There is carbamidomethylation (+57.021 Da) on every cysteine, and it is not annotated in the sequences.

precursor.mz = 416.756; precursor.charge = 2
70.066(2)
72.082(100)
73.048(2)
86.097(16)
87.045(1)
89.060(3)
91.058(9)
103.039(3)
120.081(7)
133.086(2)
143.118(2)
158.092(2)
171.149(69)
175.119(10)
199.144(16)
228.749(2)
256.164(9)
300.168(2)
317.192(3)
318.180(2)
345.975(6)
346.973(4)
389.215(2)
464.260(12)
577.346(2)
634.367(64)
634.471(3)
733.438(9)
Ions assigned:
- imm V, 72.082
- imm L/I, 86.097
- imm F, 120.081
- y1-17, 158.092
- a2, 171.149
- y1, 175.119
- b2, 199.144
- b3, 256.164
- y3-17, 300.168
- y3, 317.192
- internal GLF, 318.180
- internal GLFA, 389.215
- y4, 464.260
- y5, 577.346
- y6, 634.367
- y7, 733.438
Best candidate: VVGLFAAR
Confidence in the match: 99%
Chemical formula: C39H65N11O9
Share of listed intensity explained: 90%
Backbone bonds with an ion: 6 of 7
Protein: Acetolactate synthase small subunit (CCNA_02186, A0A0H3CBE5)
Observed mass: 831.497 Da

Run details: Source species: Caulobacter vibrioides. The study maps protein interaction partners of the cell-division regulator DipM and its autolysin targets in Caulobacter crescentus by crosslinking co-immunoprecipitation and mass spectrometry. These runs belong to the SdpA-FLAG bait experiment, in which the FLAG-tagged lytic transglycosylase SdpA is compared with an untagged SdpA control strain. Formaldehyde-crosslinked cells grown in M2G with xylose were lysed (French press, Triton X-100), anti-FLAG magnetic bead pull-down, on-bead trypsin digestion, C18 cleanup, LC-MS/MS on Q Exactive Plus. Conditions of this sample: strain: NA1000 derivative; material: cells; extract: anti-FLAG co-immunoprecipitation after formaldehyde crosslinking. Proteins were cut into peptides with trypsin. Which instrument and fragmentation? Q Exactive Plus and HCD.